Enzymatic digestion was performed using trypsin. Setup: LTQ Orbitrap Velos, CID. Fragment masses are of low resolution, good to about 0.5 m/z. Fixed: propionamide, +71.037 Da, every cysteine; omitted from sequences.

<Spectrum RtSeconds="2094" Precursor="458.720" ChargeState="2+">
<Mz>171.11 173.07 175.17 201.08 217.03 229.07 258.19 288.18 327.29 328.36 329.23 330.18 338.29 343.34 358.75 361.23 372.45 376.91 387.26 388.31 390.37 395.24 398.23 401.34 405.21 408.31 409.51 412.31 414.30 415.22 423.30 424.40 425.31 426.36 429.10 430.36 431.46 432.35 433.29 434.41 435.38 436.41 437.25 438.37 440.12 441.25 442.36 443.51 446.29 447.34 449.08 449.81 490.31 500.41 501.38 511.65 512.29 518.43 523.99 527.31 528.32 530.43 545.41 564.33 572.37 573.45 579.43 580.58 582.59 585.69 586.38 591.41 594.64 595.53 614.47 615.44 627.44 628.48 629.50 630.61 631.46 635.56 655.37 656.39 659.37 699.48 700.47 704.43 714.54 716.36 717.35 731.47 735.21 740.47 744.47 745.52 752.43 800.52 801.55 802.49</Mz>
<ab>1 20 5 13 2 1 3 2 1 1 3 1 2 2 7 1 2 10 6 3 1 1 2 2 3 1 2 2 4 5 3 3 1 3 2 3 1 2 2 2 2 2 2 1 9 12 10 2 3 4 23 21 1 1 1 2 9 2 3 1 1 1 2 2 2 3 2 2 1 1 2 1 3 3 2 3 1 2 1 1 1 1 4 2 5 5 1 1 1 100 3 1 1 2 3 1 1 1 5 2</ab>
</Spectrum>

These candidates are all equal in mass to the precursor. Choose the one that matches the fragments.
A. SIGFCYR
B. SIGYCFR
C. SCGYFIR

Pick A, SIGFCYR. b and y ions with a match: 12 for A, 9 for B and 7 for C.

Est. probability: 99%
Fragment matches:
- 173.07: a2
- 175.17: y1
- 201.08: b2
- 258.19: b3
- 358.75: y5 2+
- 387.26: b4-H2O
- 405.21: b4
- 415.22: y6 2+
- 449.81: prec-H2O 2+
- 512.29: y3
- 659.37: y4
- 716.36: y5
- 717.35: y5 M+1